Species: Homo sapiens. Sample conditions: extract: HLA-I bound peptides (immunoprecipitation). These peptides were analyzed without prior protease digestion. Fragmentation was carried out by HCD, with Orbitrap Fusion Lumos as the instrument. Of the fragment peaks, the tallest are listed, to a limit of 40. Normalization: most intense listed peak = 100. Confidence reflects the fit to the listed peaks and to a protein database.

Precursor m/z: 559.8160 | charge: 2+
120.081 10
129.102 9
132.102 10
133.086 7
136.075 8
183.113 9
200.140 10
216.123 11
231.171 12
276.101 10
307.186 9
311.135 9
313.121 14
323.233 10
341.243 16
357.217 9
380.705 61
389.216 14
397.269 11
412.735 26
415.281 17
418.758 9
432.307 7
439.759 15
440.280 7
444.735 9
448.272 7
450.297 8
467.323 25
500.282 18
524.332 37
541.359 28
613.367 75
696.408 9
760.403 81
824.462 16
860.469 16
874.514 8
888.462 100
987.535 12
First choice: RITELM[+15.9949]QVL - 0.99
Modified residues: oxidation on M6
Formula: C48H87N13O15S
Monoisotopic mass: 1117.6165 Da
Bond coverage: 5 of 8
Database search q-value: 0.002
Protein: ATP-binding cassette sub-family D member 3 (ABCD3, P28288)
Observed mass: 1117.617 Da
Order not shown by the fragments: R1-E4
Identified fragments:
y1 132.102
y2 231.171
b4 500.282
b5 613.367
b5++ 307.186
b6 760.403
b6++ 380.705
b7 888.462
b7++ 444.735
b8 987.535
b6-CH4SO 696.408
b7-CH4SO 824.462
a7 860.469
int(M[+15.9949]Q) 276.101